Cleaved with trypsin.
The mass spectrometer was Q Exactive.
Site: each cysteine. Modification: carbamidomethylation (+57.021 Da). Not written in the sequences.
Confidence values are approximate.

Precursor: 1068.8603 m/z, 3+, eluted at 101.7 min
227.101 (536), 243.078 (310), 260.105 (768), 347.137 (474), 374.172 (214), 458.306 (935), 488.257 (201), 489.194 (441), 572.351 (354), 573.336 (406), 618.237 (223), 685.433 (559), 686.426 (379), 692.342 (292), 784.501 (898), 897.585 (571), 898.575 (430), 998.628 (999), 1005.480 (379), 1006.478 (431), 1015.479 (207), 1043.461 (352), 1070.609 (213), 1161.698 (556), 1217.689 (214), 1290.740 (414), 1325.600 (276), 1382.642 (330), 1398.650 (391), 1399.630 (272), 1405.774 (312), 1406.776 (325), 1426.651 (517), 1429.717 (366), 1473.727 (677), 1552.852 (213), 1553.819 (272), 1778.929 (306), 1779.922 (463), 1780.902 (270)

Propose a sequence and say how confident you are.
MQSPAGWREPGQTPEFDEYTIVLNGLLR (0.99)

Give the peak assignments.
458.31  y4
572.35  y5
685.43  y6
784.50  y7
897.59  y8
998.63  y9
1161.70  y10
1290.74  y11
1405.77  y12
1552.85  y13
1778.93  y15
1429.72  y25(2+)
260.11  b2
347.14  b3
1043.46  b9
1325.60  b12
1426.65  b13
243.08  b2-NH3
1015.48  a9
1398.65  a13
227.10  internal EP
374.17  internal PEF
489.19  internal PEFD
618.24  internal PEFDE
1406.78  y12 M+1
1779.92  y15 M+1

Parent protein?
Cupin (NITMOv2_4099, A0A0K2GHS6), residues 40 to 67.

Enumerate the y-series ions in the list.
y4, y5, y6, y7, y8, y9, y10, y11, y12, y13, y15 and y25.

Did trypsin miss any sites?
1, after R8.

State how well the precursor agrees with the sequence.
We calculate m/z 1068.8643, so the error is -3.7 ppm.